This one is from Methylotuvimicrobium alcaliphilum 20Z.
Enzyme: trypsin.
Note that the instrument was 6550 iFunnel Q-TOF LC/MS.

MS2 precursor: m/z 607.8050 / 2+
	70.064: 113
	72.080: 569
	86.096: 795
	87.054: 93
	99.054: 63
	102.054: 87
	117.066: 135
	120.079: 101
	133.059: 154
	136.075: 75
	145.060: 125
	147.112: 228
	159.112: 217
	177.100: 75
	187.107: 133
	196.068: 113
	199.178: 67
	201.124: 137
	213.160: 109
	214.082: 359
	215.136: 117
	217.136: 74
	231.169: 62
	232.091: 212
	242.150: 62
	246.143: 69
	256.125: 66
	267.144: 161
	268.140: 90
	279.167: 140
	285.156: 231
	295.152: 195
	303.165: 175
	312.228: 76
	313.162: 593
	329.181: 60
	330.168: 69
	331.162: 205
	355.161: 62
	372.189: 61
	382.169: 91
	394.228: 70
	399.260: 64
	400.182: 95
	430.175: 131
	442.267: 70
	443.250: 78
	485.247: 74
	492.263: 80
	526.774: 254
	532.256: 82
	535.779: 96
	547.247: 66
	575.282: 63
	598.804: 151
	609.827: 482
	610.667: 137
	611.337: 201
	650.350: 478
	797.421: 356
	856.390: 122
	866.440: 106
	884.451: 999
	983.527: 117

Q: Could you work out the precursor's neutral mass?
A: 1213.595 Da [(m/z − 1.00728) × 2].

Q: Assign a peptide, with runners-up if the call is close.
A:
1) GSSVSFGEFGLK (0.99)

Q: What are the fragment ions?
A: 72.080 -> imm(V), 86.096 -> imm(L/I), 102.054 -> imm(E), 117.066 -> a(2), 120.079 -> imm(F), 145.060 -> b(2), 147.112 -> y(1), 159.112 -> SV-CO internal, 187.107 -> SV internal, 214.082 -> b(3)-H2O, 232.091 -> b(3), 303.165 -> a(4), 331.162 -> b(4), 400.182 -> b(5)-H2O, 492.263 -> y(9)^2, 526.774 -> y(10)-H2O^2, 535.779 -> y(10)^2, 547.247 -> b(6)-H2O, 598.804 -> prec-H2O^2, 650.350 -> y(6), 797.421 -> y(7), 866.440 -> y(8)-H2O, 884.451 -> y(8), 983.527 -> y(9)

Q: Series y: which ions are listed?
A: y1, y6, y7, y8, y9 and y10.

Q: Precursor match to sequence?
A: The error is -2.0 ppm, given a calculated m/z of 607.8062.

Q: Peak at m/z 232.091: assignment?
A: mz=232.091; ion=b(3); description=the first 3 residues (GSS), charge 1+

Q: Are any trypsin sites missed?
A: No missed sites.